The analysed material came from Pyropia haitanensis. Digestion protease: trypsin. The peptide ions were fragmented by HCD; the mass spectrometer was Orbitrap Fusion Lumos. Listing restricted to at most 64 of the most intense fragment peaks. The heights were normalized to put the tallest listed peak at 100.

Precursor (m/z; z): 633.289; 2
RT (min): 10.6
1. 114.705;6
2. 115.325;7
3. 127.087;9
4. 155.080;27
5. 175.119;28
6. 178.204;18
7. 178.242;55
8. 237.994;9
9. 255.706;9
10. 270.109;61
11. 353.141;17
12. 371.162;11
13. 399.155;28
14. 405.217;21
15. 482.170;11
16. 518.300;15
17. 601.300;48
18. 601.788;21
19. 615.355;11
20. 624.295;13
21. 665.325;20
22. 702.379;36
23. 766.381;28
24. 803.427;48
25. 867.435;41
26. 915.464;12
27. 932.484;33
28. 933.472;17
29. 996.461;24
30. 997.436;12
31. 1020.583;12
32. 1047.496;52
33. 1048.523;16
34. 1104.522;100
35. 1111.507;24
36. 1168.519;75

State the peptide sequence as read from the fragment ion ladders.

Neutral mass 1264.563 Da (precursor m/z 633.289, 2+).

y ions: C-terminus first, starting mass water plus a proton (19.018):
y1 175.119: +156.101 = R
y3 405.217: +230.098 = a gap that may be E + T, or M + V (this step gives no order)
y4 518.300: +113.083 = L/I
y5 665.325: +147.025 = M(+15.99)
y6 766.381: +101.056 = T
y7 867.435: +101.054 = T
y8 996.461: +129.026 = E
y9 1111.507: +115.046 = D
y10 1168.519: +57.012 = G
From the end of the y ladder to the whole peptide (MH+): 97.05 = P

b series | from N-terminus | start H+ (1.007):
b2 155.080: +154.073 = a gap that may be G + P (this step gives no order)
b3 270.109: +115.029 = D
b4 399.155: +129.046 = E

These steps get as far as PGDETTM[Oxidation]L[gap 230.098]R, leaving the gaps open. Leu and Ile weigh the same, so both are written L.

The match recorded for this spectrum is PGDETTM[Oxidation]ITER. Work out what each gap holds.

230.098 = TE (calculated 230.090)
Total: 1264.561 Da calculated, 1264.563 Da from the precursor.

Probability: 0.99
Identified fragments:
ion	m/z
y1	175.119
y3	405.217
y4	518.300
y5	665.325
y6	766.381
y7	867.435
y8	996.461
y9	1111.507
y10	1168.519
b2	155.080
b3	270.109
b4	399.155
y6-CH4SO	702.379
y7-CH4SO	803.427
y9-CH4SO	1047.496
y10-CH4SO	1104.522
a2	127.087